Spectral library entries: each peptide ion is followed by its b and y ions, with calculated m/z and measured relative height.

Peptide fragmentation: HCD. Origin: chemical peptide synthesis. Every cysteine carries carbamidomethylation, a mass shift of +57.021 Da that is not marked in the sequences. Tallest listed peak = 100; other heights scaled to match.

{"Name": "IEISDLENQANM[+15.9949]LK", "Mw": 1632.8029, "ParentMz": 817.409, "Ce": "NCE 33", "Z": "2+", "mz_values": [147.113, 243.134, 260.197, 356.218, 407.232, 443.250, 521.275, 538.774, 558.277, 592.312, 596.287, 639.803, 671.361, 696.345, 720.371, 834.414, 914.447, 963.456, 1042.505, 1076.541, 1113.542, 1191.567, 1278.599, 1391.683, 1520.726], "intensity_values": [6, 100, 6, 8, 8, 2, 14, 1, 9, 15, 1, 1, 1, 1, 5, 16, 1, 16, 1, 8, 1, 7, 18, 7, 1], "label": ["y1", "b2", "y2", "b3", "y3", "b4", "y4", "y9++", "b5", "y5", "y10++", "y11++", "b6", "y12++", "y6", "y7", "b8", "y8", "b9", "y9", "b10", "y10", "y11", "y12", "y13"]}

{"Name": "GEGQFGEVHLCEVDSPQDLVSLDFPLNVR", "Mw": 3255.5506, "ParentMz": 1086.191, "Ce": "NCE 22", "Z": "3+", "mz_values": [175.119, 274.187, 388.230, 598.367, 721.822, 745.436, 779.336, 804.352, 806.938, 822.852, 850.454, 860.462, 907.968, 935.407, 973.547, 992.921, 1049.463, 1060.579, 1098.997, 1142.513, 1159.647, 1199.055, 1256.568, 1330.103, 1343.568, 1369.676, 1387.758, 1557.664], "intensity_values": [10, 3, 4, 45, 3, 29, 3, 3, 35, 11, 13, 46, 5, 9, 23, 23, 45, 100, 62, 14, 31, 8, 11, 11, 4, 5, 5, 7], "label": ["y1", "y2", "y3", "y5", "b13++", "y6", "b14++", "b8", "y14++", "b15++", "y15++", "y7", "y16++", "b17++", "y8", "b18++", "b19++", "y9", "b20++", "b21++", "y10", "b22++", "b23++", "b24++", "b12", "y24++", "y12", "b14"]}

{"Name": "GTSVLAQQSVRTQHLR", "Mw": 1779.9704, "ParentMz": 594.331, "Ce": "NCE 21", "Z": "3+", "mz_values": [159.076, 175.119, 345.177, 405.738, 455.272, 458.261, 498.789, 562.818, 626.847, 662.366, 718.908, 768.442, 811.958], "intensity_values": [6, 2, 9, 2, 3, 8, 6, 10, 17, 68, 100, 14, 31], "label": ["b2", "y1", "b4", "y6++", "y7++", "b5", "y8++", "y9++", "y10++", "y11++", "y12++", "y13++", "y14++"]}

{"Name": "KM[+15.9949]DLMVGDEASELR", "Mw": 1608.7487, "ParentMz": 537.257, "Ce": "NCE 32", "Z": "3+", "mz_values": [175.119, 252.642, 276.138, 288.161, 288.203, 367.682, 391.165, 417.246, 488.241, 504.278, 575.315, 635.289, 704.357, 734.358, 791.379, 819.384, 876.406, 906.406, 975.474, 1035.448], "intensity_values": [43, 5, 5, 2, 47, 2, 7, 20, 5, 100, 99, 93, 41, 24, 6, 22, 59, 19, 9, 6], "label": ["y1", "y4++", "b2", "y5++", "y2", "b6++", "b3", "y3", "y9++", "y4", "y5", "b5", "y6", "b6", "b7", "y7", "y8", "b8", "y9", "b9"]}

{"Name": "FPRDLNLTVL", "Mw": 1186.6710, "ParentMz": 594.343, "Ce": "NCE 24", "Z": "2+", "mz_values": [132.102, 231.170, 428.737, 479.261, 528.795, 629.341, 743.383, 856.468, 957.515, 1056.584], "intensity_values": [44, 45, 12, 40, 46, 8, 13, 39, 100, 42], "label": ["y1", "y2", "b7++", "b8++", "b9++", "b5", "b6", "b7", "b8", "b9"]}

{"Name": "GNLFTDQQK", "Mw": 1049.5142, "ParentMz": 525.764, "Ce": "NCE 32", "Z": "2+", "mz_values": [147.113, 172.072, 275.171, 285.156, 310.156, 383.690, 403.230, 432.224, 440.232, 518.257, 619.305, 766.373, 776.357, 879.457], "intensity_values": [6, 90, 10, 29, 1, 2, 11, 1, 1, 20, 100, 98, 1, 22], "label": ["y1", "b2", "y2", "b3", "y5++", "y6++", "y3", "b4", "y7++", "y4", "y5", "y6", "b7", "y7"]}

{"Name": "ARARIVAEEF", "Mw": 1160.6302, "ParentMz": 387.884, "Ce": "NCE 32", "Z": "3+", "mz_values": [166.086, 228.146, 284.688, 334.222, 369.740, 434.262, 498.783, 667.436, 738.473, 867.516], "intensity_values": [70, 17, 6, 19, 54, 100, 36, 3, 4, 3], "label": ["y1", "b2", "b5++", "b6++", "b7++", "b8++", "b9++", "b6", "b7", "b8"]}

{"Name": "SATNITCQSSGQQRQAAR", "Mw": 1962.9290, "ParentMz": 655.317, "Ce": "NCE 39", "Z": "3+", "mz_values": [159.076, 175.119, 246.156, 260.124, 317.193, 374.167, 445.252, 457.749, 487.251, 501.265, 544.781, 608.811, 688.826, 739.350, 795.892, 852.913, 895.416, 903.437], "intensity_values": [26, 26, 5, 7, 5, 4, 10, 6, 4, 8, 21, 20, 54, 100, 31, 22, 2, 13], "label": ["b2", "y1", "y2", "b3", "y3", "b4", "y4", "y8++", "b5", "y9++", "y10++", "y11++", "y12++", "y13++", "y14++", "y15++", "b17++", "y16++"]}

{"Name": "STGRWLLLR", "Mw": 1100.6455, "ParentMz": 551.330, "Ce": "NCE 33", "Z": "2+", "mz_values": [175.119, 189.087, 288.203, 351.190, 401.287, 402.210, 407.732, 428.779, 457.290, 464.274, 507.814, 514.371, 588.289, 700.450, 701.373, 814.457, 927.541], "intensity_values": [100, 17, 14, 1, 19, 18, 3, 3, 9, 2, 3, 24, 6, 56, 20, 54, 46], "label": ["y1", "b2", "y2", "b6++", "y3", "b4", "b7++", "y6++", "y7++", "b8++", "y8++", "y4", "b5", "y5", "b6", "b7", "b8"]}

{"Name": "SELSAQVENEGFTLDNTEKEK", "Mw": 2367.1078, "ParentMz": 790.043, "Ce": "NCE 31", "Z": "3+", "mz_values": [147.113, 217.082, 276.155, 330.166, 404.250, 417.198, 488.235, 533.293, 539.275, 616.294, 634.341, 641.320, 705.841, 715.362, 748.384, 762.862, 827.384, 863.411, 876.918, 940.947, 976.466, 1019.982, 1076.524, 1077.542, 1224.611, 1281.632, 1410.675, 1524.718, 1653.760, 1752.829], "intensity_values": [6, 100, 6, 20, 8, 11, 3, 5, 2, 2, 4, 5, 2, 3, 18, 13, 28, 13, 32, 18, 32, 42, 19, 27, 6, 18, 5, 8, 6, 2], "label": ["y1", "b2", "y2", "b3", "y3", "b4", "b5", "y4", "y9++", "b6", "y5", "y11++", "y12++", "b7", "y6", "y13++", "y14++", "y7", "y15++", "y16++", "y17++", "y18++", "y19++", "y9", "y10", "y11", "y12", "y13", "y14", "y15"]}

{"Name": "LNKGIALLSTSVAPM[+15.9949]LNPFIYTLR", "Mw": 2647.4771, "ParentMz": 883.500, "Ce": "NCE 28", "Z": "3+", "mz_values": [175.119, 228.134, 455.263, 526.335, 552.314, 597.372, 634.882, 665.398, 690.871, 710.456, 726.389, 813.468, 823.540, 909.519, 1023.562, 1098.652, 1136.646, 1197.720, 1268.757, 1283.682, 1380.734, 1451.771], "intensity_values": [6, 3, 7, 4, 11, 5, 4, 4, 100, 11, 14, 3, 7, 49, 20, 7, 11, 6, 26, 5, 39, 8], "label": ["y1", "b2", "y7++", "b5", "y4", "b6", "b13++", "y5", "y11++", "b7", "y12++", "b16++", "b8", "y7", "y8", "b11", "y9", "b12", "b13", "y10", "y11", "y12"]}

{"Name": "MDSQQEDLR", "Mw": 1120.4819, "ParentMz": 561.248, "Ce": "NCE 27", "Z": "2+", "mz_values": [175.119, 247.075, 288.203, 334.107, 403.230, 438.215, 462.165, 495.728, 532.273, 590.224, 660.331, 788.390, 834.293, 875.422, 990.449], "intensity_values": [17, 70, 78, 15, 23, 18, 9, 5, 49, 4, 92, 31, 8, 100, 82], "label": ["y1", "b2", "y2", "b3", "y3", "y7++", "b4", "y8++", "y4", "b5", "y5", "y6", "b7", "y7", "y8"]}